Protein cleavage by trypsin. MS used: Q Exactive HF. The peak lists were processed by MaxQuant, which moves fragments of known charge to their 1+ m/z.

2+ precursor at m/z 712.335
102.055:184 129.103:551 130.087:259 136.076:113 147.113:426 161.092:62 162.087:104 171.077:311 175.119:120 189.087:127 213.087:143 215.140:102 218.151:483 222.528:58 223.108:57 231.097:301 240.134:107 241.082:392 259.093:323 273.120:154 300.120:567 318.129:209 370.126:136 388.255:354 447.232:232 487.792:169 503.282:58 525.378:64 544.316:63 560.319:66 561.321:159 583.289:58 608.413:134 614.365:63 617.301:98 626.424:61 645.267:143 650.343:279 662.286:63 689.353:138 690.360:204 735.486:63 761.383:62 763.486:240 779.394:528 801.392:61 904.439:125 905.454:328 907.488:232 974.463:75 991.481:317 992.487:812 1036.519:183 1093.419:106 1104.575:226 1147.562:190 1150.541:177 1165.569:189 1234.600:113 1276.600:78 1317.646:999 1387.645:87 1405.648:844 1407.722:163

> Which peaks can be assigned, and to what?
y(1) (147.113), y(2) (218.151), y(4) (388.255), y(5) (503.282), y(6) (650.343), y(7) (779.394), y(8) (907.488), y(9) (1036.519), y(10) (1165.569), y(10)²⁺ (583.289), b(2) (259.093), b(5) (645.267), b(9) (1093.419), y(1)-H2O (129.103), y(1)-NH3 (130.087), y(7)-H2O (761.383), y(10)-H2O (1147.562), y(11)-H2O (1276.600), b(2)-H2O (241.082), b(3)-H2O (370.126), a(1) (102.055), a(2) (231.097)

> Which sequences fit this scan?
EEEEKEFDGLAK
Confidence: almost certain
Alternatives: n/a

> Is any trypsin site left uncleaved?
Cleavage did not occur after K5; the total is 1.

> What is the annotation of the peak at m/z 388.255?
m/z 388.255 is labelled y(4), which refers to the last 4 residues (GLAK), charge 1+.

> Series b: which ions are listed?
b2, b5 and b9.

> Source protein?
Histidine kinase/HSP90-like ATPase domain-containing protein (SMACR_04445, A0A8S8ZWW4), residues 540 to 551.